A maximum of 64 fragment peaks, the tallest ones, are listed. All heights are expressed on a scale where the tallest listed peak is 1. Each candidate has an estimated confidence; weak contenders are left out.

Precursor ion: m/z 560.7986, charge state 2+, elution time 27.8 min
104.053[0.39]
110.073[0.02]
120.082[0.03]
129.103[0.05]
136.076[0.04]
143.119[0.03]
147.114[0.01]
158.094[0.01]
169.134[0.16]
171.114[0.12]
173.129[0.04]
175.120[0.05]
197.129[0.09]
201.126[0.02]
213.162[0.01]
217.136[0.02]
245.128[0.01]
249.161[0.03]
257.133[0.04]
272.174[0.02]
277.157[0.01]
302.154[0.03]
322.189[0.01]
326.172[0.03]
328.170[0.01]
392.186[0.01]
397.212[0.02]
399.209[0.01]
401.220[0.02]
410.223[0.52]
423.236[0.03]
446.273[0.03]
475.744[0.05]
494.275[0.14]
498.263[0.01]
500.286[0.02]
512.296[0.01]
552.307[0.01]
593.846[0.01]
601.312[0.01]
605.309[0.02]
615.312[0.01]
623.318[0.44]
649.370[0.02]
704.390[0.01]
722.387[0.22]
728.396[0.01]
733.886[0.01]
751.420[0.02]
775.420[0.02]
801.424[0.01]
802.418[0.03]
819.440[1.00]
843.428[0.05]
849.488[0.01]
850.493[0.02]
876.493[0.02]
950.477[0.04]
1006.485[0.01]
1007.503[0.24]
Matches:
- IGMPVEATFR (firm)
Mods: none | Elemental formula: C50H81N13O14S | Theoretical neutral mass: 1119.5747 Da | Error: +7.1 ppm | Cleavages seen: 9 of 9 | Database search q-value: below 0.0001 | From protein: Transcriptional regulator (MMP1213, Q6LXY1) | Position in protein: 99-108 | Taxon: Methanococcus maripaludis | Residues the ladder does not order: none
Peak labels:
y(1): 175.12
y(2): 322.19
y(3): 423.24
y(4): 494.28
y(5): 623.32
y(6): 722.39
y(7): 819.44
y(7)^2: 410.22
y(8): 950.48
y(8)^2: 475.74
y(9): 1007.50
b(2): 171.11
b(3): 302.15
b(4): 399.21
y(1)-NH3: 158.09
y(5)-H2O: 605.31
y(7)-H2O: 801.42
y(7)-NH3: 802.42
y(7)-H2O^2: 401.22
a(2): 143.12
internal PV-CO: 169.13
internal PV: 197.13
internal PVE: 326.17
internal MPV: 328.17
internal PVEA: 397.21
Imm-M: 104.05
Imm-F: 120.08

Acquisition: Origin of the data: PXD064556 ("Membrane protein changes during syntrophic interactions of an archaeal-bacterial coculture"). The study's record names Nitratidesulfovibrio vulgaris str. Hildenborough and Methanococcus maripaludis S2. Sample details: material: whole cells; medium: CCMA medium, anaerobic, 37 °C; time: stationary phase. Digestion: trypsin. How were the spectra acquired? On Orbitrap Exploris 480, using HCD.